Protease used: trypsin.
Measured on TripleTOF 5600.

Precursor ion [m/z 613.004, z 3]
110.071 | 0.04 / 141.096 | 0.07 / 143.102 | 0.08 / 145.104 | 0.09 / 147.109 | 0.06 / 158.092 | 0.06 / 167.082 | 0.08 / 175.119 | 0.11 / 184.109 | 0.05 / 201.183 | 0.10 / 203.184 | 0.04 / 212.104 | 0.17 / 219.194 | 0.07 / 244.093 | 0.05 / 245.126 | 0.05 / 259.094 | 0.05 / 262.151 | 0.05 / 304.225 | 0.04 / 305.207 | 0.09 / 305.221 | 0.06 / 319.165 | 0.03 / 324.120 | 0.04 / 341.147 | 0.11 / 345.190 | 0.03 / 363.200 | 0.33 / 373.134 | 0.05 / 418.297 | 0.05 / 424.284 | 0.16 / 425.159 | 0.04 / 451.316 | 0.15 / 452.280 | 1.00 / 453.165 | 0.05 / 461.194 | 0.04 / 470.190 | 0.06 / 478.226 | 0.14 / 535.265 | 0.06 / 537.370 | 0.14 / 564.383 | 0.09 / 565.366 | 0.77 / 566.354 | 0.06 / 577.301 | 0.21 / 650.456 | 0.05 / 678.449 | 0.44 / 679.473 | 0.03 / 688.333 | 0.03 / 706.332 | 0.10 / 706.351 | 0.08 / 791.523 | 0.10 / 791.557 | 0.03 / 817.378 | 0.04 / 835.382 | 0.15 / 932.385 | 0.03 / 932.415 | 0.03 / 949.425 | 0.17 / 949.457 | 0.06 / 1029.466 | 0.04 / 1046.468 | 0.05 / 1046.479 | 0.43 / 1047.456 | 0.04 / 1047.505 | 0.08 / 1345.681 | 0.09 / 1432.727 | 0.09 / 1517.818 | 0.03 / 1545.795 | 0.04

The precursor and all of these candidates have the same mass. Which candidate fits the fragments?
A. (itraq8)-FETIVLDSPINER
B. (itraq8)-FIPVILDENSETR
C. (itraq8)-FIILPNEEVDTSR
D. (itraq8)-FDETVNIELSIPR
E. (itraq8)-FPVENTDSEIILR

Candidate C: (itraq8)-FIILPNEEVDTSR.

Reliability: almost certain, 99%
Annotated peaks:
b1+: 452.280
b2+: 565.366
b3+: 678.449
y9+: 1046.479
y3+: 363.200
y5+: 577.301
PN internal: 212.104
y8+: 949.425
a1+: 424.284
y7+: 835.382
a2+: 537.370
y4+: 478.226
PNE internal: 341.147
y1+: 175.119
b4+: 791.523
y6+: 706.332
PNEE internal: 470.190
y1-NH3+: 158.092
a3+: 650.456
EE internal: 259.094
y2-NH3+: 245.126
NE internal: 244.093
NEE internal: 373.134
PN-CO internal: 184.109
y2+: 262.151
y7-H2O+: 817.378
y4-NH3+: 461.194
y6-H2O+: 688.333
y8-NH3+: 932.385
y3-H2O+: 345.190